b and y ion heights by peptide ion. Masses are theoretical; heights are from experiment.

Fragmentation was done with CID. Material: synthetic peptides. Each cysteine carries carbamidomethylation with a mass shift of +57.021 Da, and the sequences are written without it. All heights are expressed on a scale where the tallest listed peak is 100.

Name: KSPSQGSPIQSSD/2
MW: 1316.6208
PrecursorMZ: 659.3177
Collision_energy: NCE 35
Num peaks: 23
216.134 6 b2
221.077 7 y2
308.109 21 y3
313.187 2 b3
400.219 10 b4
436.167 30 y4
441.738 2 b9(2+)
505.767 14 b10(2+)
528.278 17 b5
549.251 37 y5
585.299 9 b6
592.799 46 b12(2+)
646.304 64 y6
672.331 70 b7
733.336 9 y7
769.384 2 b8
790.358 24 y8
882.468 96 b9
918.416 10 y9
1005.448 2 y10
1010.527 100 b10
1097.559 17 b11
1102.501 27 y11

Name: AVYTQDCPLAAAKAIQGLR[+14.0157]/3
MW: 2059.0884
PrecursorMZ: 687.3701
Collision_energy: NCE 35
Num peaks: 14
334.176 7 b3
435.224 9 b4
471.298 4 y9(2+)
487.299 2 y4
563.282 7 b5
611.885 9 y12(2+)
671.420 4 y6
678.309 4 b6
691.900 4 y13(2+)
749.414 78 y14(2+)
813.443 60 y15(2+)
863.967 100 y16(2+)
936.488 20 b18(2+)
945.499 87 y17(2+)

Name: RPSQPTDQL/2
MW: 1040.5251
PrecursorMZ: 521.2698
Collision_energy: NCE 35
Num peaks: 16
254.161 19 b2
260.160 10 y2
334.180 2 b6(2+)
341.193 4 b3
375.187 8 y3
391.693 13 b7(2+)
455.723 100 b8(2+)
469.252 90 b4
476.235 2 y4
566.305 2 b5
573.288 69 y5
667.352 21 b6
701.346 4 y6
782.379 33 b7
788.378 6 y7
910.438 13 b8

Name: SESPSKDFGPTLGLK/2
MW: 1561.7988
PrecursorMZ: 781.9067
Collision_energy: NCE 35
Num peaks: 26
304.114 1 b3
317.218 5 y3
430.302 3 y4
538.311 5 y10(2+)
581.827 6 y11(2+)
616.294 2 b6
628.403 6 y6
630.353 54 y12(2+)
652.312 2 b13(2+)
673.869 100 y13(2+)
685.424 14 y7
708.854 2 b14(2+)
731.321 10 b7
738.391 2 y14(2+)
832.493 23 y8
878.389 3 b8
935.411 2 b9
947.520 27 y9
1075.615 6 y10
1133.511 4 b11
1162.647 5 y11
1246.595 5 b12
1259.699 7 y12
1303.616 3 b13
1346.731 2 y13
1416.701 5 b14

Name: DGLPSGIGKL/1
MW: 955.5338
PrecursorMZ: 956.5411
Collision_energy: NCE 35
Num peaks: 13
317.218 3 y3
383.193 1 b4
430.302 3 y4
470.225 10 b5
487.324 11 y5
527.246 8 b6
574.356 3 y6
640.330 25 b7
671.409 96 y7
697.352 8 b8
784.493 7 y8
825.446 10 b9
841.514 100 y9

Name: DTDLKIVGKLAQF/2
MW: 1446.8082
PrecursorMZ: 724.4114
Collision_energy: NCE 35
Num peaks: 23
294.145 12 y2
332.109 47 b3
445.193 35 b4
478.266 12 y4
502.319 12 y9(2+)
542.324 12 b10(2+)
558.861 71 y10(2+)
573.288 24 b5
577.843 12 b11(2+)
606.361 24 y5
616.374 18 y11(2+)
641.872 41 b12(2+)
663.382 100 y6
666.898 94 y12(2+)
686.372 82 b6
762.451 82 y7
785.440 82 b7
842.462 24 b8
875.535 100 y8
970.557 24 b9
1003.630 47 y9
1083.641 24 b10
1154.678 47 b11

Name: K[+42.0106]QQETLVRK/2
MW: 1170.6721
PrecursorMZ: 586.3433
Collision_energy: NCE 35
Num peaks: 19
258.187 5 y4(2+)
299.171 44 b2
303.214 32 y2
385.706 1 b6(2+)
402.282 16 y3
427.230 17 b3
437.261 3 y7(2+)
501.291 6 y8(2+)
513.291 33 b8(2+)
515.366 18 y4
556.273 23 b4
616.414 47 y5
657.320 4 b5
745.457 45 y6
770.404 5 b6
869.473 11 b7
873.515 100 y7
1001.574 8 y8
1025.574 21 b8

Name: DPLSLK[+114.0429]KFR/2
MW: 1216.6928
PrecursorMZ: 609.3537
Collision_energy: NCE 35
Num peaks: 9
322.187 4 y2
446.772 5 y6(2+)
450.282 3 y3
503.314 5 y7(2+)
551.840 100 y8(2+)
692.420 4 y4
768.425 1 b6
805.504 3 y5
892.536 7 y6

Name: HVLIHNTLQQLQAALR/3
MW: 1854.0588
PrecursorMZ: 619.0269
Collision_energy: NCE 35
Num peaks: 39
175.119 3 y1
215.642 2 y4(2+)
237.135 11 b2
288.203 7 y2
300.684 6 b5(2+)
350.219 3 b3
357.706 10 b6(2+)
359.240 11 y3
400.243 6 y7(2+)
408.230 26 b7(2+)
430.277 14 y4
463.303 10 b4
464.772 19 b8(2+)
520.814 7 y9(2+)
528.801 28 b9(2+)
558.336 43 y5
571.338 6 y10(2+)
592.830 32 b10(2+)
600.362 100 b5
628.359 2 y11(2+)
649.372 22 b11(2+)
671.420 23 y6
696.889 2 y12(2+)
713.402 18 b12(2+)
714.405 3 b6
748.920 30 b13(2+)
753.431 16 y13(2+)
784.439 14 b14(2+)
799.478 30 y7
809.973 55 y14(2+)
815.452 8 b7
840.981 6 b15(2+)
859.507 17 y15(2+)
927.537 29 y8
928.536 14 b8
1040.621 6 y9
1056.595 6 b9
1141.669 4 y10
1255.712 1 y11

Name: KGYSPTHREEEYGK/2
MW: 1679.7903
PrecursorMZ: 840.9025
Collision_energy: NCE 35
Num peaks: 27
349.187 1 b3
367.198 7 y3
436.219 2 b4
496.240 3 y4
593.286 3 b10(2+)
623.297 4 y10(2+)
625.283 3 y5
634.320 2 b6
657.807 9 b11(2+)
666.813 6 y11(2+)
739.339 21 b12(2+)
748.344 9 y12(2+)
754.325 12 y6
767.850 30 b13(2+)
771.378 3 b7
776.855 100 y13(2+)
910.427 4 y7
927.480 2 b8
1047.485 3 y8
1056.522 4 b9
1148.533 2 y9
1185.565 7 b10
1245.586 12 y10
1314.607 10 b11
1332.618 4 y11
1477.671 2 b12
1552.703 1 y13

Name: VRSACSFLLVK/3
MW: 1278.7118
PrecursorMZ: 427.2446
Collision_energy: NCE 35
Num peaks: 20
147.113 15 y1
236.678 8 y4(2+)
246.181 15 y2
287.642 69 b5(2+)
310.213 23 y5(2+)
331.158 31 b6(2+)
353.729 23 y6(2+)
359.265 54 y3
404.692 62 b7(2+)
414.246 31 b4
433.744 8 y7(2+)
461.234 38 b8(2+)
472.349 100 y4
512.778 8 y9(2+)
517.776 31 b9(2+)
567.310 31 b10(2+)
574.277 23 b5
619.418 46 y5
661.309 15 b6
706.450 85 y6